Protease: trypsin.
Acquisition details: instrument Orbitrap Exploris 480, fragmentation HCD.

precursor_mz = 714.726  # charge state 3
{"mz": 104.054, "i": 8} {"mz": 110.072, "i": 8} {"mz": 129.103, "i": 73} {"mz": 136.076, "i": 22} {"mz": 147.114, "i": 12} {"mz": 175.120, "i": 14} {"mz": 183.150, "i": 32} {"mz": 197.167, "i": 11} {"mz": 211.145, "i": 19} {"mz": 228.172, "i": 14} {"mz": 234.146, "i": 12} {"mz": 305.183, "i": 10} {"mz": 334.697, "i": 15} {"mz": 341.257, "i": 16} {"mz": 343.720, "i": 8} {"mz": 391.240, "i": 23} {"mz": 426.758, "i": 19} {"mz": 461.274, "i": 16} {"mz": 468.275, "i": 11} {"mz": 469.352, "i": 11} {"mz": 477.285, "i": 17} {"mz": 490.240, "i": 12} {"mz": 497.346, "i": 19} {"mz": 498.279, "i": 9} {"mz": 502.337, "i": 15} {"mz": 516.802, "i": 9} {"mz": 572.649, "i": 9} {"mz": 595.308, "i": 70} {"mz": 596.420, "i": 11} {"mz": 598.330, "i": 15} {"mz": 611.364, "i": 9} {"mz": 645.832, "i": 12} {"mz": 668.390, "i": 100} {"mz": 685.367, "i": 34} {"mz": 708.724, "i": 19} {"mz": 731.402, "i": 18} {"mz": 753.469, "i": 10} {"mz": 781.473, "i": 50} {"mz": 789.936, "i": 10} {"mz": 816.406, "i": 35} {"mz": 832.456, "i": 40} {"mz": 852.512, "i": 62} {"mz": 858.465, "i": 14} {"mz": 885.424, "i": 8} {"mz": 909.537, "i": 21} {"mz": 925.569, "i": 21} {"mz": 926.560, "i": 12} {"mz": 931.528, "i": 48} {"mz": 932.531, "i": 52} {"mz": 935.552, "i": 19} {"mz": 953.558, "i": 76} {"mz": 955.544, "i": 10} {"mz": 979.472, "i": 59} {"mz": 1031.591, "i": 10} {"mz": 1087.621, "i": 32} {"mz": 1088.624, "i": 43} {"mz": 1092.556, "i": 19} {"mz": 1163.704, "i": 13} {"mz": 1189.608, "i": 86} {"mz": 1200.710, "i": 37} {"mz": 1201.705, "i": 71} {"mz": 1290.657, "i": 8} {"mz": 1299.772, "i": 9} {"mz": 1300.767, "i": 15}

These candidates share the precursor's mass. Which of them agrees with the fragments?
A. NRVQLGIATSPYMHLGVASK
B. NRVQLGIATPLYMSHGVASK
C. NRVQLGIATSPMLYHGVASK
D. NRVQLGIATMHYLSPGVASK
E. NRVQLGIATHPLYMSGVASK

Answer B: NRVQLGIATPLYMSHGVASK. b and y ions with a match: 18 for A, 25 for B, 19 for C, 18 for D and 19 for E.

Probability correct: 99%
Fragment matches:
104.054  Imm-M
110.072  Imm-H
129.103  y1-H2O
136.076  Imm-Y
147.114  y1
183.150  int. PL-CO
211.145  int. PL
234.146  y2
305.183  y3
334.697  b6^2
391.240  b7^2
426.758  b8^2
461.274  y5
468.275  b9-H2O^2
477.285  b9^2
490.240  y9^2
498.279  b4
516.802  b10-H2O^2
595.308  y11^2
598.330  y6
611.364  b5
645.832  y12^2
668.390  b6
685.367  y7
708.724  parent-H2O^3
781.473  b7
816.406  y8
852.512  b8
935.552  b9-H2O
953.558  b9
979.472  y9
1092.556  y10
1163.704  b11
1189.608  y11
1290.657  y12
Probably co-isolated: KVLGVVTGGDLLTR/2 at m/z 714.44, with y1 175.120, b2 228.172, b3 341.257, b5 497.346, y4 502.337, b6 596.420, y8 832.456, y9 931.528, y11 1087.621, y13 1299.772